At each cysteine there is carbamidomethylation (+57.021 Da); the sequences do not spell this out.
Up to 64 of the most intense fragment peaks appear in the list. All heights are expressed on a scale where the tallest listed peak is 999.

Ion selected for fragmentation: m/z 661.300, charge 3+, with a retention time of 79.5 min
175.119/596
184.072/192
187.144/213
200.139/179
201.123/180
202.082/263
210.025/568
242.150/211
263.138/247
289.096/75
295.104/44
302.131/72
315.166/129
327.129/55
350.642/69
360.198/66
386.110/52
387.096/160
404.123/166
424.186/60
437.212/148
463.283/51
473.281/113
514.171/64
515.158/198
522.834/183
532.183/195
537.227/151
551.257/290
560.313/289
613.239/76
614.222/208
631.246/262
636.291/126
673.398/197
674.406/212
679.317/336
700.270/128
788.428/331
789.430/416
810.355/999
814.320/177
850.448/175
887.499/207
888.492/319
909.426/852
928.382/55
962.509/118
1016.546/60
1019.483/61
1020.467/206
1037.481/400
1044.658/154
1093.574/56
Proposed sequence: QDCQVSNIQVMQNFDR
Confidence in the match: 99%
Runners-up: -
Explained intensity: 57% | Backbone bonds with an ion: 10 of 15 | Precursor neutral mass: 1980.878 Da | Order not fixed by the main ion series: Q1-C3, S6-I8, F14-D15
Identified fragments: 175.119 (y1) | 184.072 (int. SN-H2O) | 202.082 (int. SN) | 242.150 (int. IQ) | 289.096 (int. CQ) | 315.166 (int. QVS) | 386.110 (b3-H2O) | 387.096 (b3-NH3) | 404.123 (b3) | 437.212 (y3) | 514.171 (b4-H2O) | 515.158 (b4-NH3) | 532.183 (b4) | 551.257 (y4) | 613.239 (b5-H2O) | 614.222 (b5-NH3) | 631.246 (b5) | 679.317 (y5) | 700.270 (b6-H2O) | 810.355 (y6) | 814.320 (b7-H2O) | 909.426 (y7) | 928.382 (b8-NH3) | 1019.483 (y8-H2O) | 1020.467 (y8-NH3) | 1037.481 (y8)

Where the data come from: Taxonomy: Salmo salar. Conditions of this sample: material: blood plasma. The peptides come from proteins digested with trypsin. Data were collected on Q Exactive.